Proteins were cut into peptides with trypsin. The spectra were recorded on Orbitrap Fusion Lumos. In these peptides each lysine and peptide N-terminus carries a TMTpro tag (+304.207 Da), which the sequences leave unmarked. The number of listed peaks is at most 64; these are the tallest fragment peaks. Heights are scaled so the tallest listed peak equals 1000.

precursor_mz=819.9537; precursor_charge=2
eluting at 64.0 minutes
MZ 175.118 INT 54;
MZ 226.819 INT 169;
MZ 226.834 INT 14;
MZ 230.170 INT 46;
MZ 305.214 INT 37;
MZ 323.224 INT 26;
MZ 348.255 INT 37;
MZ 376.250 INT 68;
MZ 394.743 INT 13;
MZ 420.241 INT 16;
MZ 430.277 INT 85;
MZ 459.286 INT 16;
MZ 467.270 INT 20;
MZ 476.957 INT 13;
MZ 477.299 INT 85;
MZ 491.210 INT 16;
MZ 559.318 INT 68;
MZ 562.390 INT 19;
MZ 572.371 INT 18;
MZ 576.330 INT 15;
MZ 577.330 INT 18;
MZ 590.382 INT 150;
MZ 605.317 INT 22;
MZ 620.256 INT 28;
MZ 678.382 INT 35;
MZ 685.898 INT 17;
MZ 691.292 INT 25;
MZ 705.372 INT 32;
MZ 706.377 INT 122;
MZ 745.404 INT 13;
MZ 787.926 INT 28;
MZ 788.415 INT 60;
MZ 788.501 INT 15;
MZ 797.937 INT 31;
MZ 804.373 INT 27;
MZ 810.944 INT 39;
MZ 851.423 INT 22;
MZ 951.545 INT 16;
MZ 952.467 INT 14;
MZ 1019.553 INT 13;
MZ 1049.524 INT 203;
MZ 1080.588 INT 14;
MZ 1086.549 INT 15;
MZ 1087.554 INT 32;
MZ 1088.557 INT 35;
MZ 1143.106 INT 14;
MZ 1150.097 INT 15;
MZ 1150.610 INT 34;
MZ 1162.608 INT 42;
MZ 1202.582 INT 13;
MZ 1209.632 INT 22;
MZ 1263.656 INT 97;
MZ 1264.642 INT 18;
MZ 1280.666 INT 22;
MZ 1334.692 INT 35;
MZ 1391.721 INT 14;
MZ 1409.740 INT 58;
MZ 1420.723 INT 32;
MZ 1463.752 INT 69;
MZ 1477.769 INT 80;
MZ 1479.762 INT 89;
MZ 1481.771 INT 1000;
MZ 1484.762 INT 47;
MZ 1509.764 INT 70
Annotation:
y1	175.118
y4	430.277
y5	559.318
y7	851.423
y8	952.467
y9	1049.524
y10	1162.608
y11	1263.656
b1	376.250
b2	477.299
b3	590.382
b6	951.545
b7	1080.588
b8	1209.632
b9	1280.666
b2-H2O	459.286
b3-H2O	572.371
a1	348.255
a3	562.390
prec-H2O++	810.944
int(PTYE)	491.210
int(PTYEE)	620.256
int(PTYEEA)	691.292
whole tag	305.214
Peptide: ATLPTYEEAIAR
Assignment confidence: 99%
Next best: none found
Modifications: only the fixed ones
Chemical formula: C67[13C]7H120N16[15N]2O23
Calculated monoisotopic mass: 1637.8949 Da
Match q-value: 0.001
Order taken from the database: I10-A11